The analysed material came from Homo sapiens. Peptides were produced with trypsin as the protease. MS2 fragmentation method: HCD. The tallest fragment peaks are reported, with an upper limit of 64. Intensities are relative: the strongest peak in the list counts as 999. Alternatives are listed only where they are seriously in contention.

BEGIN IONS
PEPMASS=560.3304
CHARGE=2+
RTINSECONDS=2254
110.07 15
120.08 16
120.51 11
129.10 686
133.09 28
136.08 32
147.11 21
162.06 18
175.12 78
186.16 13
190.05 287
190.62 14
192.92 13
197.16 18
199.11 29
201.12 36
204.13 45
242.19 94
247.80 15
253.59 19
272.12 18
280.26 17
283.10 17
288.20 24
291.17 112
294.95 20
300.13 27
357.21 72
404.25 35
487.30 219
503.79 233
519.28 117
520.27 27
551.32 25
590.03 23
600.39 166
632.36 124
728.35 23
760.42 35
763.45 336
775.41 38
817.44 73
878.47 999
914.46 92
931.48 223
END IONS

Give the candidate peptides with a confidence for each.
LKDYLAQIR
ID confidence: confident, 99%

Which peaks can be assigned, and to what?
136.08	immonium Y
175.12	y1
242.19	b2
288.20	y2
357.21	b3
487.30	y4
503.79	y8 2+
520.27	b4
551.32	precursor-H2O 2+
600.39	y5
763.45	y6
878.47	y7